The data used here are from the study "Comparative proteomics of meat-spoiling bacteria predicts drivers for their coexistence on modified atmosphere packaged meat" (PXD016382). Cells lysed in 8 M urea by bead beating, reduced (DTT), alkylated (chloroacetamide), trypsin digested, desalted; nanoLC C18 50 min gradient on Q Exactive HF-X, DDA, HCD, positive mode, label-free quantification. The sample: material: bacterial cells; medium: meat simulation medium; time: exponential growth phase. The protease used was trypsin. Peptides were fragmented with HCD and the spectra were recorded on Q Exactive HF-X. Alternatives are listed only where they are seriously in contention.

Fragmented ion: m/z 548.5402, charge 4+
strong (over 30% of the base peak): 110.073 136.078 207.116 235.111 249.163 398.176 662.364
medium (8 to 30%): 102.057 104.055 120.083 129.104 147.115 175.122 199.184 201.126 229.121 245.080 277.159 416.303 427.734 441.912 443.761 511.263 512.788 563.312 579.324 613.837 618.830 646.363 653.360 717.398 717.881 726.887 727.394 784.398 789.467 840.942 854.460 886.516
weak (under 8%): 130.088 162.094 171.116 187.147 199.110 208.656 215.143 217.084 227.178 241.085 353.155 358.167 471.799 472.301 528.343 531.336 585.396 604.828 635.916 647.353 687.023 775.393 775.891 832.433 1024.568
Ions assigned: {"y1": 175.12, "y3": 416.30, "y3(2+)": 208.66, "y4": 531.34, "y5": 646.36, "y6": 717.40, "y7": 854.46, "y7(2+)": 427.73, "y9": 1024.57, "y9(2+)": 512.79, "y10(2+)": 563.31, "y11(2+)": 613.84, "y12(2+)": 662.36, "y12(3+)": 441.91, "y13(2+)": 726.89, "y14(2+)": 784.40, "y15(2+)": 840.94, "b2": 235.11, "b3": 398.18, "b4": 511.26, "y11-H2O(2+)": 604.83, "y12-H2O(2+)": 653.36, "y13-H2O(2+)": 717.88, "y14-H2O(2+)": 775.39, "y14-NH3(2+)": 775.89, "y15-NH3(2+)": 832.43, "a2": 207.12, "int(GL)": 171.12, "int(PT)": 199.11, "int(IL-CO)": 199.18, "int(LD-CO)": 201.13, "int(DE-CO)": 217.08, "int(IL)": 227.18, "int(LD)": 229.12, "int(DE)": 245.08, "int(YI-CO)": 249.16, "int(YI)": 277.16, "int(LDE)": 358.17, "imm(E)": 102.06, "imm(H)": 110.07, "imm(F)": 120.08, "imm(Y)": 136.08, "y13(2+) isotope": 727.39}
Top candidate: SFYILDEPTTGLHADDIKR, probability 0.99
Molecular formula: C98H151N25O32
Calculated monoisotopic mass: 2190.0957 Da
Precursor error: +16.4 ppm
Explained intensity: 82%
Bonds covered: 15 of 18
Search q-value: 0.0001
Source protein: UvrABC system protein A (uvrA, A0A2X0SCH9)
Species: Brochothrix thermosphacta
Residues the ladder does not order: S1-F2, G11-L12, I17-K18